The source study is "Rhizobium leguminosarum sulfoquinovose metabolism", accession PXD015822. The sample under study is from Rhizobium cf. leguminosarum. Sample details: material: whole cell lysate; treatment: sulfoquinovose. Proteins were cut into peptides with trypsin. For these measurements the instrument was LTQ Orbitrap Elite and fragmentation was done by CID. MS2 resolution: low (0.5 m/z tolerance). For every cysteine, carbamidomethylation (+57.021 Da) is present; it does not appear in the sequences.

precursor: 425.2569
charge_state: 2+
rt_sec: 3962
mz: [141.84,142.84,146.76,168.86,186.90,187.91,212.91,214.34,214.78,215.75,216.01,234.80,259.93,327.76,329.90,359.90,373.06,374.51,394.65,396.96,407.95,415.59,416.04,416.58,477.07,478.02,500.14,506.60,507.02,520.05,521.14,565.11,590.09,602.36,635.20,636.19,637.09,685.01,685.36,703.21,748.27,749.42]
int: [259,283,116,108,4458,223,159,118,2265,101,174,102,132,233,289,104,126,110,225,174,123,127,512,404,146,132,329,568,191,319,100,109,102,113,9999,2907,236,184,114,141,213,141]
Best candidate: TIDFLIK [0.99]
Chemical formula: C41H68N8O11
Theoretical neutral mass: 848.5008 Da
Precursor mass error: -1.8 ppm
Share of listed intensity explained: 78%
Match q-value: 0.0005
Fragment ions: 520.05 [y4], 635.20 [y5], 748.27 [y6], 214.78 [b2], 329.90 [b3], 186.90 [a2], 416.04 [parent-H2O++], 521.14 [y4 isotope], 636.19 [y5 isotope]